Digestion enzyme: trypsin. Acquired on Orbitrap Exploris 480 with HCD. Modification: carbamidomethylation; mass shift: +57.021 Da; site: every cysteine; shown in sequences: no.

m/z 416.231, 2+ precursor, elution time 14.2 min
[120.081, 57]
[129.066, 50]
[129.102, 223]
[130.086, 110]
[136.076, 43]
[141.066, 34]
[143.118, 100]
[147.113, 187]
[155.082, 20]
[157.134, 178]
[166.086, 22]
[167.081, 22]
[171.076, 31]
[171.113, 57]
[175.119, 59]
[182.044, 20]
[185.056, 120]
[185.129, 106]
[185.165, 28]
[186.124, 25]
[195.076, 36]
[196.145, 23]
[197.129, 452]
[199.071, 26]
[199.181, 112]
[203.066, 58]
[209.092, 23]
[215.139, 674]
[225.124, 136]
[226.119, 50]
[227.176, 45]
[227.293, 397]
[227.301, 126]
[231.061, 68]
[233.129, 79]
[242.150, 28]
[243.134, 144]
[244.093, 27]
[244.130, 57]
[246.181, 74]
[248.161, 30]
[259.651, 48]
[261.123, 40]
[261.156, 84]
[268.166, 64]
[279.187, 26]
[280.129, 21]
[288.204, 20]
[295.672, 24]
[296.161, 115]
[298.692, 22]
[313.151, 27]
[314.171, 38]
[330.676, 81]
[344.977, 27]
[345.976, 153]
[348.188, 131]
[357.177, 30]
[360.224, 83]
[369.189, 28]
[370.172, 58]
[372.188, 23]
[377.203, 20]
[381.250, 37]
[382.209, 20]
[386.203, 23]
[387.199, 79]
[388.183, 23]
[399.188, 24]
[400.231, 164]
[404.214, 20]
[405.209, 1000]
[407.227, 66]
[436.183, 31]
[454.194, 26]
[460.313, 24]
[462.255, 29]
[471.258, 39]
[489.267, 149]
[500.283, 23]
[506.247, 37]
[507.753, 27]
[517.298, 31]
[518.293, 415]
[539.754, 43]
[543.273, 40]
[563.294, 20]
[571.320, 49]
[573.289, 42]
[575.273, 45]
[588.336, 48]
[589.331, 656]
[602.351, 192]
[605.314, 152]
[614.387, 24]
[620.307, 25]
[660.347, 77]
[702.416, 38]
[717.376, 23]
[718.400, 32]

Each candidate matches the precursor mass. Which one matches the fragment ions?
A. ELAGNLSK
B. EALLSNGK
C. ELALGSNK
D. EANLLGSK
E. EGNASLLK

It is C, ELALGSNK. Matched b and y ion counts: 7 for A, 6 for B, 10 for C, 2 for D and 3 for E.

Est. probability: 99%
Assigned peaks:
m/z 147.113: y1 +K
m/z 261.156: y2 +N
m/z 348.188: y3 +S
m/z 405.209: y4 +G
m/z 518.293: y5 +L
m/z 259.651: y5 2+
m/z 589.331: y6 +A
m/z 702.416: y7 +L
m/z 243.134: b2 +EL
m/z 314.171: b3 +A
m/z 129.102: y1-H2O
m/z 130.086: y1-NH3
m/z 244.130: y2-NH3
m/z 387.199: y4-H2O
m/z 388.183: y4-NH3
m/z 500.283: y5-H2O
m/z 571.320: y6-H2O
m/z 225.124: b2-H2O
m/z 296.161: b3-H2O
m/z 215.139: a2
m/z 407.227: precursor-H2O 2+
m/z 143.118: int LG-CO
m/z 157.134: int LA-CO
m/z 171.113: int LG
m/z 185.129: int LA
m/z 242.150: int ALG
m/z 372.188: int LGSN
Apparently also in the isolation window: DDLENVK [z=2] - b2 231.061, y2 246.181, y3 360.224, y4 489.267, y5 602.351, y6 717.376